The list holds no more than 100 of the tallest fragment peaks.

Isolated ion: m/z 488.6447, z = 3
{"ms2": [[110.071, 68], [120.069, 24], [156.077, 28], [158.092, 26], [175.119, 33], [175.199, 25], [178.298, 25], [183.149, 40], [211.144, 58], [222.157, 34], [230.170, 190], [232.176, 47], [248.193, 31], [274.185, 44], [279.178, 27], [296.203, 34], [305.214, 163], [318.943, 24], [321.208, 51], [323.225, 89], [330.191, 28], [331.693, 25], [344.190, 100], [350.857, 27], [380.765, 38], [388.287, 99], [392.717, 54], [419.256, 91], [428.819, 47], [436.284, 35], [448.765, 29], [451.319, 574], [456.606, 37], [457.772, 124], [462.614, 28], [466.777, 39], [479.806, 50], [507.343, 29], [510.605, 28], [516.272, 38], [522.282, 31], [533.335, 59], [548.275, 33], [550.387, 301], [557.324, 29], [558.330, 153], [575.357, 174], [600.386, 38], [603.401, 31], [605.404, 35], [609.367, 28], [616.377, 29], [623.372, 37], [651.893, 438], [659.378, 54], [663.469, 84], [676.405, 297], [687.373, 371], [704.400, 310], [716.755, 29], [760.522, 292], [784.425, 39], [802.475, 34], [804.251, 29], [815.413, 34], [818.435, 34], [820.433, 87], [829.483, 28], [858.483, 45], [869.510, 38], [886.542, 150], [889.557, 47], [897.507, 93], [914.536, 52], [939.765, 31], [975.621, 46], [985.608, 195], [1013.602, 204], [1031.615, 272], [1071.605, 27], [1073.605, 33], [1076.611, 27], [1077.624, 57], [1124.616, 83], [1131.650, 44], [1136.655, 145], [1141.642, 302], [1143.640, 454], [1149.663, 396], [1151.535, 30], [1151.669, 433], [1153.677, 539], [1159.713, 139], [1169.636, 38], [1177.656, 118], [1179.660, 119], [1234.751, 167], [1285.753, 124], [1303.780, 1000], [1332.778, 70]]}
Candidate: [TMTpro]-NREPLVK[TMTpro] (prob. 0.99)
Formula: C53[13C]14H116N14[15N]4O17; Theoretical neutral mass: 1462.9117 Da; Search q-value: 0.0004; Protein match: Presenilin-associated rhomboid-like protein, mitochondrial (Parl, Q5XJY4); Protein positions: 354-360; Residues whose order the peaks leave open: none
Marked peaks:
b(2)-H2O 2+ 279.178
whole tag 305.214
b(3)-NH3 2+ 344.190
y(4) 2+ 380.765
b(4)-NH3 2+ 392.717
b(1) 419.256
y(5)-H2O 2+ 436.284
b(5)-H2O 2+ 448.765
y(1) 451.319
b(5) 2+ 457.772
y(2) 550.387
b(2)-NH3 558.330
b(2) 575.357
y(3) 663.469
a(3) 676.405
b(3)-NH3 687.373
b(3) 704.400
y(4) 760.522
b(4)-NH3 784.425
a(5) 886.542
b(5)-NH3 897.507
b(5) 914.536
a(6) 985.608
b(6) 1013.602

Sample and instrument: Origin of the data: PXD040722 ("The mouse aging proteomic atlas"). The sample is from Mus musculus. Recorded for this sample: strain: C57BL/6J; genotype: wild type; mixed in run: ages 6, 15, 24 and 30 months. Enzymatic digestion was performed using trypsin. Mass spectrometer used: Orbitrap Fusion Lumos.